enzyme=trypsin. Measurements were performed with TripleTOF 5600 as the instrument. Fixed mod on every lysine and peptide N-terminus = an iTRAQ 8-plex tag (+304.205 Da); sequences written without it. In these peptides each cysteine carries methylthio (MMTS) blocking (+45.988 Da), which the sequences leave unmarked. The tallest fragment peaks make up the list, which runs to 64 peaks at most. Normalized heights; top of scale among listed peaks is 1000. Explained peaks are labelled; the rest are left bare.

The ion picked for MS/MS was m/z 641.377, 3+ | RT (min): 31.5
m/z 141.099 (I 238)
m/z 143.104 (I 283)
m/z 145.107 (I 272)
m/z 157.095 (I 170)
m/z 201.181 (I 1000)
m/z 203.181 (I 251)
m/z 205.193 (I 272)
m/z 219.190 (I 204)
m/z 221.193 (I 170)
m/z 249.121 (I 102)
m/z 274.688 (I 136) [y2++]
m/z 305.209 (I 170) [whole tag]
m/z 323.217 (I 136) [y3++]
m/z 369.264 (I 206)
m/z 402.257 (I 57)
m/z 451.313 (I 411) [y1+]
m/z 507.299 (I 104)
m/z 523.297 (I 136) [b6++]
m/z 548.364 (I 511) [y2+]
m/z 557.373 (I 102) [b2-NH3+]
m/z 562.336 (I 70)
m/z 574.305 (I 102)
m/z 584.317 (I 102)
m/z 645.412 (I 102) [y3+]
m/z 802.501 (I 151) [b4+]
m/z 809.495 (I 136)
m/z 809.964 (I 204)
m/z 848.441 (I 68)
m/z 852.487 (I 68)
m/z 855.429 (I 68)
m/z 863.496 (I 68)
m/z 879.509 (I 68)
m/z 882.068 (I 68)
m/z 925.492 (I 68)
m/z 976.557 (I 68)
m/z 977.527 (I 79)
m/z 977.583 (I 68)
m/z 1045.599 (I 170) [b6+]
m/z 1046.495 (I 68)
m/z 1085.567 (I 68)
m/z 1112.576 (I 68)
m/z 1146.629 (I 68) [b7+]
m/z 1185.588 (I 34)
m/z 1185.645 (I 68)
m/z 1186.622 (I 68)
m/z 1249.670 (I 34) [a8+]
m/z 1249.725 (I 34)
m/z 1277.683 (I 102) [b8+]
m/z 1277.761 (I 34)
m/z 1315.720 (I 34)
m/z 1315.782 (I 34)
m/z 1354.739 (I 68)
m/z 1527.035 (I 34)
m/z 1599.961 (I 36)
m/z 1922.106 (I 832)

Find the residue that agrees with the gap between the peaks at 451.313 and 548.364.
The match is proline (P): gap 97.051, residue mass 97.053.

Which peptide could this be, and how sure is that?
RIVEQDTMPPK, probability 90%

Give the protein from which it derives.
ATP-dependent RNA helicase DDX3X (DDX3X, O00571), residues 363 to 373 (other genes whose proteins hold it: 1).